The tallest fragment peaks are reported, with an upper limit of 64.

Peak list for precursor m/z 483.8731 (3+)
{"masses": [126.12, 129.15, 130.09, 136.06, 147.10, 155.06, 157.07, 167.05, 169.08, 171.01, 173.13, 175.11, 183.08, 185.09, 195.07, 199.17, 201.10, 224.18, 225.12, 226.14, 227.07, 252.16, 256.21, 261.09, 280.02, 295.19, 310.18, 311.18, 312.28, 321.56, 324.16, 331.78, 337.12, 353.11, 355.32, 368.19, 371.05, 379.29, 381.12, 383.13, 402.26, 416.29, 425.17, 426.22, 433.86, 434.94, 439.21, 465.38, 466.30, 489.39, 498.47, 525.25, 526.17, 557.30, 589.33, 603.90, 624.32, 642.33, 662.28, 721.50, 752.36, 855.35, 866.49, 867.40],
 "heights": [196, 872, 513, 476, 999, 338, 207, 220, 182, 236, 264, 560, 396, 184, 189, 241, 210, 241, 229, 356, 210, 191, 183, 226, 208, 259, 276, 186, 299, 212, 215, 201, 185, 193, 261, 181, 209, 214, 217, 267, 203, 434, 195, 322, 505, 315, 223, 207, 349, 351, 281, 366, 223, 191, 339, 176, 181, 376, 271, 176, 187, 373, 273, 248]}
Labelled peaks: 147.10 [y(1) +K]; 310.18 [y(2) +Y]; 525.25 [y(4) +SQ]; 662.28 [y(5) +H]; 331.78 [y(5)²⁺]; 866.49 [y(7) +GF]; 433.86 [y(7)²⁺]; 498.47 [y(8)²⁺ +E]; 426.22 [y(10)³⁺ +S[Phospho]L]; 175.11 [b(2) +SS]; 321.56 [b(6)²⁺]; 129.15 [y(1)-H2O]; 589.33 [y(10)-H3PO4²⁺]; 157.07 [b(2)-H2O]; 312.28 [b(6)-H2O²⁺]; 136.06 [Imm-Y]
Interpretation: SSS[Phospho]LEGFHSQYK [80%] or S[Phospho]SSLEGFHSQYK [10%] or SS[Phospho]SLEGFHSQYK [5%]
These differ only in where the modification sits.
Precursor neutral mass: 1448.597 Da

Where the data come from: Sample source (organism): Mus musculus. Mass spectrometer: Orbitrap Fusion Lumos. Fragments were measured at unit resolution, so match them within 0.5 m/z.